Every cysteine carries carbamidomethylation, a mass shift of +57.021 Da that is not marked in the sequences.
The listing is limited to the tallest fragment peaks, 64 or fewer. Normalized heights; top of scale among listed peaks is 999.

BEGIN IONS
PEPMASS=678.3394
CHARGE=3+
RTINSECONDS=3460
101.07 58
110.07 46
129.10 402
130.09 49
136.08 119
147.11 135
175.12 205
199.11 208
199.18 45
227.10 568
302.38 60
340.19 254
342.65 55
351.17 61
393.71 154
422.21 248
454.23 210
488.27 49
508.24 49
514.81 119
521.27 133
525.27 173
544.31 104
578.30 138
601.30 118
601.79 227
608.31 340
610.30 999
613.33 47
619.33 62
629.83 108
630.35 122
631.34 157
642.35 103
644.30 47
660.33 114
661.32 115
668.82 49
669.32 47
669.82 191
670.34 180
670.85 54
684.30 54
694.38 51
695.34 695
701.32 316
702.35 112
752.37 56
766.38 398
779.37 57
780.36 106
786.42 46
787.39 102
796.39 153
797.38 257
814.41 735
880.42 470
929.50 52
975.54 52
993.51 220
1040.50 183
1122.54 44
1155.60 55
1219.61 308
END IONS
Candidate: GDKTNQGIPELNASSVGM[Oxidation]AK [confident]
PTMs: oxidation on M18
Theoretical neutral mass: 2031.9895 Da
Precursor mass error: +3.4 ppm
Share of listed intensity explained: 78%
Source protein: Phosphorylase b kinase regulatory subunit alpha, liver isoform (PHKA2, P46019)
Organism: Homo sapiens
Precursor neutral mass: 2031.996 Da
Fragment ions:
m/z 610.30: y12++
m/z 814.41: b8
m/z 695.34: y7
m/z 227.10: int PE
m/z 880.42: y9
m/z 129.10: y1-H2O
m/z 766.38: y8
m/z 608.31: y6
m/z 701.32: b7
m/z 1219.61: y12
m/z 797.38: b8-NH3
m/z 340.19: int IPE
m/z 422.21: y4
m/z 601.79: y12-NH3++
m/z 993.51: y10
m/z 454.23: int PELN
m/z 199.11: int PE-CO
m/z 1040.50: b10
m/z 525.27: int PELNA
m/z 631.34: y7-CH4SO
m/z 796.39: b8-H2O
m/z 578.30: y12-CH4SO++
m/z 147.11: y1
m/z 521.27: y5
m/z 601.30: y12-H2O++
m/z 661.32: b13-NH3++
m/z 544.31: y6-CH4SO
m/z 351.17: b7++
m/z 101.07: imm Q
m/z 342.65: b7-NH3++
m/z 1155.60: y12-CH4SO
m/z 684.30: b7-NH3
m/z 929.50: y10-CH4SO
m/z 130.09: y1-NH3
m/z 644.30: b6
m/z 1122.54: y11

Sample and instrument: The sample was sourced from Homo sapiens. Recorded for this sample: material: cultured breast cancer cells; fraction: 01. Digested with trypsin. These are HCD spectra.